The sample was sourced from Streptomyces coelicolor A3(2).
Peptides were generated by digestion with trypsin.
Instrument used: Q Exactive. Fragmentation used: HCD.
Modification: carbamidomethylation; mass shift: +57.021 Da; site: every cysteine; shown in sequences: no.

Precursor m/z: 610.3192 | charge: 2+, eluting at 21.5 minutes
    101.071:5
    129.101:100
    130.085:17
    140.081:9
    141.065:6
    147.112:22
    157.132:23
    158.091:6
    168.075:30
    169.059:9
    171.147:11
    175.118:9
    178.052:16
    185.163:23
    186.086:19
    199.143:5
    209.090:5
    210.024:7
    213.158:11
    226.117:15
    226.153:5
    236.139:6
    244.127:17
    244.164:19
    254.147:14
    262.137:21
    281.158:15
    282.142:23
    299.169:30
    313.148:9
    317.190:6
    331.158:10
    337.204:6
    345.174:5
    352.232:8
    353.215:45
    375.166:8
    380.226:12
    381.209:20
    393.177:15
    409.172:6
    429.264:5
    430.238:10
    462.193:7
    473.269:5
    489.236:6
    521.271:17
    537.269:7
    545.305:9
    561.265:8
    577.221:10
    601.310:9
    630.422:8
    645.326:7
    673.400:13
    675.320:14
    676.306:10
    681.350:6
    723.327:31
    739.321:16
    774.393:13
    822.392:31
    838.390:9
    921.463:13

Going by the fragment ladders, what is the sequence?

Precursor at m/z 610.3192 and 2+, hence neutral mass 1218.624 Da.

y-ion series, C-terminus onward, starting at 19.018 (water plus a proton):
y1 147.112: +128.094 = K
y2 262.137: +115.025 = D
y3 393.177: +131.040 = M
y4 521.271: +128.094 = K
y6 723.327: +202.056 = a mass that would fit D + S
y7 822.392: +99.065 = V
y8 921.463: +99.071 = V
From the final y ion to the full peptide (MH+): 298.17 = a stretch that the mass alone does not identify

b ions in order from the N-terminus, measured from a proton (1.007):
b2 186.086: +185.079 = a mass that would fit A + N, or G + Q
b3 299.169: +113.083 = L/I

From these steps alone: [185.079]LVV[202.056]KMDK. Any L could be I.

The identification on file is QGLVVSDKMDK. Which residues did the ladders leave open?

Gap 185.079 -> QG (185.080)
Gap 202.056 -> SD (202.059)
Whole peptide: calculated 1218.628 Da, measured 1218.624.

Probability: 99%
Fragment annotation: 129.10 y1-H2O, 723.33 y6, 822.39 y7, 168.08 b2-H2O, 299.17 b3, 282.14 b3-NH3, 185.16 int. LV-CO, 147.11 y1, 262.14 y2, 381.21 b4-NH3, 186.09 b2, 521.27 y4, 130.09 y1-NH3, 244.13 y2-H2O, 281.16 b3-H2O, 393.18 y3, 921.46 y8, 380.23 b4-H2O, 171.15 int. VV-CO, 213.16 int. LV, 331.16 int. SDK, 601.31 precursor-H2O^2+, 313.15 int. SDK-H2O, 169.06 b2-NH3, 375.17 y3-H2O, 537.27 b10^2+, 681.35 b7-H2O, 158.09 a2, 199.14 int. VV, 101.07 a1